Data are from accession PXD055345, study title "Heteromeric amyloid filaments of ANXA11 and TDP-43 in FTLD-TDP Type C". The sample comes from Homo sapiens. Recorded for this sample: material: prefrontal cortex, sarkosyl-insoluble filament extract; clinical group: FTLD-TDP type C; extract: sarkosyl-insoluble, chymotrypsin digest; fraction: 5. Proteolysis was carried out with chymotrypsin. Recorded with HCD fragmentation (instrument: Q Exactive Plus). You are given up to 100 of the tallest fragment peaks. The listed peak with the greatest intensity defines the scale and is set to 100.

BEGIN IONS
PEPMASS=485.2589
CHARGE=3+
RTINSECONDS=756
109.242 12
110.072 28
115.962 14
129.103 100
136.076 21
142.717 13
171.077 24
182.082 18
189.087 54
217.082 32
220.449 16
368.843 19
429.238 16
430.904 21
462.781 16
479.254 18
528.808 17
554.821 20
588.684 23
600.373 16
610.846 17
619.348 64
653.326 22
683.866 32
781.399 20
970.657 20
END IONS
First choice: SEEKAKKVRSEY
Reliability: 0.99
Formula: C62H104N18O22
Explained intensity: 47%
Bonds covered: 6 of 11
Organism: Homo sapiens
Fragment ions: {"619.348": "y10 2+", "189.087": "a2", "683.866": "y11 2+", "217.082": "b2", "653.326": "y5", "136.076": "imm Y", "554.821": "y9 2+", "182.082": "y1", "479.254": "prec-H2O 3+", "528.808": "b9 2+", "610.846": "y10-NH3 2+"}